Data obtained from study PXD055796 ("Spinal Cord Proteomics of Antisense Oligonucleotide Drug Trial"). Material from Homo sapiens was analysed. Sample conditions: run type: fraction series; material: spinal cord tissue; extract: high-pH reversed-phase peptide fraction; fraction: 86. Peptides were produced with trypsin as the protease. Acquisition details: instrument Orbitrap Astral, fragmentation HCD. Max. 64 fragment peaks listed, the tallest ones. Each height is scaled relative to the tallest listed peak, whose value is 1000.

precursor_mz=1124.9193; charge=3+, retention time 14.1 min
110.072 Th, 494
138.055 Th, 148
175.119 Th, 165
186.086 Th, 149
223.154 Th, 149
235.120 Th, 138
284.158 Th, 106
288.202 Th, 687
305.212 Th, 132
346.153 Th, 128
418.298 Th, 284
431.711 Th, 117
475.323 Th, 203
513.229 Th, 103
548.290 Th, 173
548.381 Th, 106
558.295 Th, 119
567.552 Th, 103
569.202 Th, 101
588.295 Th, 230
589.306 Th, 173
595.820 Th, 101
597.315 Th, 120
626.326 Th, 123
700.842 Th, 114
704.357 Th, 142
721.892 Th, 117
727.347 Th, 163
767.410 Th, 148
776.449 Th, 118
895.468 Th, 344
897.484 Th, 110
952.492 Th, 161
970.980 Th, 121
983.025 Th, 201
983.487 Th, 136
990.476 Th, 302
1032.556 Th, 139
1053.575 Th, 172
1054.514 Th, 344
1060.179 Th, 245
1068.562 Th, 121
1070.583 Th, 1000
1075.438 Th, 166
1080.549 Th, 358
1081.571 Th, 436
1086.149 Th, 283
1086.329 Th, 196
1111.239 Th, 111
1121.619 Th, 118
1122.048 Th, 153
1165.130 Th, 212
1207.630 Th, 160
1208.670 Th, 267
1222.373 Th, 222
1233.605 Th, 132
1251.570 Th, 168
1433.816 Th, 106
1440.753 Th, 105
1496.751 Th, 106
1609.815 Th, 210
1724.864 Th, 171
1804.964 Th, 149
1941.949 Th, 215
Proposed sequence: [TMTpro]-IMSMQGQITDSNISEILHPEVQTLDLR
Chance of being right: 0.90
Molecular formula: C138[13C]7H243N37[15N]2O48S2 | Explained intensity: 33% | Bonds covered: 11 of 26 | Source protein: Protein AMN1 homolog (AMN1, Q8IY45) | Position in protein: 43-69 | Residues the ladder does not order: M2-M4, I8-S11, N12-E15, P19-D25
Peak identities: Imm-H (110.072), y1 (175.119), y2 (288.202), whole tag (305.212), b1 (418.298), b4 (767.410), b5 (895.468), b6 (952.492), y9 (1070.583), b7 (1080.549), y10 (1207.630), y12 (1433.816), b11 (1496.751)